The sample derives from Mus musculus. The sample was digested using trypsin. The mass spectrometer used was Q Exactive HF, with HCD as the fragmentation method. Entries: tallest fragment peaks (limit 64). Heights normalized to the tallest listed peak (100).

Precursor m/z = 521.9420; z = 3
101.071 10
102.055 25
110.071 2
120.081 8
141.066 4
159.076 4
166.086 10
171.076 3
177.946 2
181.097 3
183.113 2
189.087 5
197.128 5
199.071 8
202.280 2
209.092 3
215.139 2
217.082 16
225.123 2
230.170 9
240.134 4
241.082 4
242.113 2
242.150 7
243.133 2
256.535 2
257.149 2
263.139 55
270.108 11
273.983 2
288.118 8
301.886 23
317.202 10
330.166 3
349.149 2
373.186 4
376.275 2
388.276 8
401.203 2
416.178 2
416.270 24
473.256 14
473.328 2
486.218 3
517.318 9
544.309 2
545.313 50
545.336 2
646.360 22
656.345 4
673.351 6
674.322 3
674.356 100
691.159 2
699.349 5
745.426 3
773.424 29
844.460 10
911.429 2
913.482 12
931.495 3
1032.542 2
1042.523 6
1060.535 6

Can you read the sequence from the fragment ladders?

The precursor at m/z 521.9420, charge 3+, has a neutral mass of 1562.804 Da.

b series, reading in from the N-terminus, initial value a proton (1.007):
b1 317.202: +316.195 = S with the terminal +229.16
b2 416.270: +99.068 = V
b3 545.313: +129.043 = E
b4 674.356: +129.043 = E
b5 773.424: +99.068 = V
b6 844.460: +71.036 = A
b7 931.495: +87.035 = S
b8 1060.535: +129.040 = E
Interval from the last b ion to the full peptide (MH+ less H2O): 485.27 = an unread stretch

From these steps alone: [TMT6plex]-SVEEVASE[485.27].

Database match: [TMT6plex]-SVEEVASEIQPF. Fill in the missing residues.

- IQPF: calculated 485.264, observed 485.27
The whole peptide comes to 1562.803 Da, against 1562.804 measured.

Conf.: 99%
Ion assignments: 674.356 [b4], 263.139 [y2], 545.313 [b3], 773.424 [b5], 102.055 [immonium E], 416.270 [b2], 646.360 [a4], 217.082 [internal-SE], 913.482 [b7-H2O], 270.108 [internal-ASE-H2O], 317.202 [b1], 101.071 [immonium Q], 844.460 [b6], 166.086 [y1], 230.170 [intact tag], 517.318 [a3], 288.118 [internal-ASE], 388.276 [a2], 120.081 [immonium F], 199.071 [internal-SE-H2O], 242.150 [internal-IQ], 1060.535 [b8], 1042.523 [b8-H2O], 189.087 [internal-SE-CO], 373.186 [y3-H2O], 141.066 [internal-AS-H2O], 656.345 [b4-H2O], 159.076 [internal-AS], 745.426 [a5], 931.495 [b7], 330.166 [internal-SEI], 243.133 [internal-EI], 1032.542 [a8], 401.203 [internal-ASEI], 225.123 [internal-EI-H2O], 215.139 [internal-EI-CO]